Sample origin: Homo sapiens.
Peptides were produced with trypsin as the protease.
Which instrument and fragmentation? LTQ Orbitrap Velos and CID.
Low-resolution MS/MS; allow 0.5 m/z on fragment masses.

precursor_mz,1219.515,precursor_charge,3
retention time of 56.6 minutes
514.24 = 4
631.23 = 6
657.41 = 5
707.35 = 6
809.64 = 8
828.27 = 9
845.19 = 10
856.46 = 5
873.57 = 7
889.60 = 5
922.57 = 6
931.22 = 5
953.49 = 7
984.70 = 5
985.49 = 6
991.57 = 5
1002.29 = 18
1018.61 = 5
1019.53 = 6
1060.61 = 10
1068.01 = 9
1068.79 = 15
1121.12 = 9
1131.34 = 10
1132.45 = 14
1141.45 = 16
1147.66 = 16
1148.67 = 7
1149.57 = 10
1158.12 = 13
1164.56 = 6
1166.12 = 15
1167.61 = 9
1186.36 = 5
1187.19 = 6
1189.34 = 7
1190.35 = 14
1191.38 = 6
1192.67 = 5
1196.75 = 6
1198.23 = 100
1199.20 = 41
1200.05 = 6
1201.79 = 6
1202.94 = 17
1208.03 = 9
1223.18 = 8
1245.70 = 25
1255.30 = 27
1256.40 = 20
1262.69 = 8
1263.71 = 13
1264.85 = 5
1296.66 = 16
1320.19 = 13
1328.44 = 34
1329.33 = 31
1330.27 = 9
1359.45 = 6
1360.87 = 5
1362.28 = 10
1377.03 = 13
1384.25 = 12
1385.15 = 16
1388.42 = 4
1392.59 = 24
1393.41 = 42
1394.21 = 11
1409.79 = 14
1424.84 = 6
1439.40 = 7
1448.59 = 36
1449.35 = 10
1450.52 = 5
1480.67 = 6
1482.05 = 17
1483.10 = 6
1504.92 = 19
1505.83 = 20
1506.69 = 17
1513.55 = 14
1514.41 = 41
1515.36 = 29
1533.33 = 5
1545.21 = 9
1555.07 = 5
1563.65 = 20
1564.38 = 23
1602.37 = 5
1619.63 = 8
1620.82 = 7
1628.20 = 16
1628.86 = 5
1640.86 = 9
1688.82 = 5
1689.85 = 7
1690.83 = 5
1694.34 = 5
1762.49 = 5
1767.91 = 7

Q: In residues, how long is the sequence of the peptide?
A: 31 residues.

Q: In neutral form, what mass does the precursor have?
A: 3655.523 Da, which is the difference m/z − 1.00728 multiplied by 3.

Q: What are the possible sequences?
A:
1. TGDEEVNQEFINM(+15.99)NESDAHAFDEEWQSEVLK | 0.99

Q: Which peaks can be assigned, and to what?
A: 1198.23 = y20^2 or b21^2, 1328.44 = y22^2, 1392.59 = y23^2 or y11-NH3, 1563.65 = y26^2, 1002.29 = b9, 1141.45 = y19^2, 1147.66 = y9, 1628.20 = y27^2, 1513.55 = y25^2, 1409.79 = y11, 1320.19 = b23^2, 1149.57 = b10, 1640.86 = b28-H2O^2, 809.64 = y13^2, 1619.63 = b14-H2O, 1620.82 = b14-H2O isotope, 1148.67 = y9 isotope, 1689.85 = y14 isotope, 1480.67 = y12, 631.23 = b6, 1018.61 = y8, 1688.82 = y14, 889.60 = y7, 514.24 = b5-H2O